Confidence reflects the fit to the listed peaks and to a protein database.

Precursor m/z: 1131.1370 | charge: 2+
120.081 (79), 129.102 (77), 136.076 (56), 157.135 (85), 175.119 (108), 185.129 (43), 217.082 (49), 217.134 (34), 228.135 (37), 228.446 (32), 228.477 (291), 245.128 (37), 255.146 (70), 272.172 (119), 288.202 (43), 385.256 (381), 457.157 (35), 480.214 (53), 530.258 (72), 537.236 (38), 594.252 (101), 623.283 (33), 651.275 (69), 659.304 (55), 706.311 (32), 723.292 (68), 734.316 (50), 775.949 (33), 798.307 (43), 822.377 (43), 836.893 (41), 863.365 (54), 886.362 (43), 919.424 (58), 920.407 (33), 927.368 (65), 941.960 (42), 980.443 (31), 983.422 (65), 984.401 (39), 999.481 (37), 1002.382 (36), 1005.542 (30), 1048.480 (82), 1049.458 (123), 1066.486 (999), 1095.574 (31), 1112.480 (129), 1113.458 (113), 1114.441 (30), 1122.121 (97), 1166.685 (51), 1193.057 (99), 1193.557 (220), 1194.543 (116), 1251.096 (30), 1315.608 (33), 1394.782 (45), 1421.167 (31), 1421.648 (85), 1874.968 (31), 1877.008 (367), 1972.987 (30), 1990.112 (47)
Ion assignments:
y1 +R 175.12
y2 +P 272.17
y3 +I 385.26
y10 1166.69
y12 +VE 1394.78
y13^2 +R 775.95
b11 1095.57
b18 1877.01
b19 +I 1990.11
y2-NH3 255.15
parent-H2O^2 1122.12
internal-GLG 228.14
Matches: {"SLGLGPGERVEVQVLNIDIPR": "strong"}
Error: +2.4 ppm
Explained intensity: 25%
Backbone bonds with an ion: 6 of 20
Source protein: S1 RNA-binding domain-containing protein 1 (SRBD1, Q8N5C6)
Location: 964-984
Taxon: Homo sapiens
Order not fixed by the main ion series: S1-E8, V10-E11, V12-D18

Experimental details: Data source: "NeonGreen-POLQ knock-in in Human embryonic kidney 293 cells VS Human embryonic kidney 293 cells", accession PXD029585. The sample was sourced from Homo sapiens. Experimental condition: strain: HEK-293T; material: nuclear extract; extract: mNeonGreen-Trap immunoprecipitation. The digestion used trypsin. The instrument was Orbitrap Exploris 480, and the fragmentation method was HCD.